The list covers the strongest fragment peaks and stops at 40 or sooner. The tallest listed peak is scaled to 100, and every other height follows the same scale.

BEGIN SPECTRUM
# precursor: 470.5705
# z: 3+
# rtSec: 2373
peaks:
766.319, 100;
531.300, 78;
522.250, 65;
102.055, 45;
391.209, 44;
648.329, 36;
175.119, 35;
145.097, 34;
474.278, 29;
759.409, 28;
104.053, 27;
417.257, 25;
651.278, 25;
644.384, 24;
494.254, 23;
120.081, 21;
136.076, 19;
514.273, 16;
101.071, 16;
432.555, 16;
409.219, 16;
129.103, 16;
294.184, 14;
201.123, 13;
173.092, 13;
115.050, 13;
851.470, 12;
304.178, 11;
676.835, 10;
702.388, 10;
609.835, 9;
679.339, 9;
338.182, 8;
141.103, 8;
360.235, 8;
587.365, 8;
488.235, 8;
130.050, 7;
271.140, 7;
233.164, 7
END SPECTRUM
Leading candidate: RFSMEDLNK[+114.0429]R
Est. probability: 99%
Precursor error: +1.1 ppm
Cleavages seen: 8 of 9
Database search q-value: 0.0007
Source protein: Cyclin-dependent kinase 18 (Cdk18, Q04899)
Residues: 64-73
Neutral mass: 1408.690 Da
Explained peaks: 102.055 imm(E), 104.053 imm(M), 120.081 imm(F), 175.119 y1, 304.178 b2, 391.209 b3, 417.257 y2, 494.254 a4, 514.273 y3-NH3, 522.250 b4, 531.300 y3, 644.384 y4, 759.409 y5, 766.319 b6

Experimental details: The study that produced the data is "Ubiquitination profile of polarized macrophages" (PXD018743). The analysed material came from Mus musculus. Recorded for this sample: material: macrophages; treatment: vehicle (PBS); extract: K-ε-GG ubiquitin remnant peptide enrichment. Proteins were cut into peptides with trypsin. Setup: Q Exactive, HCD.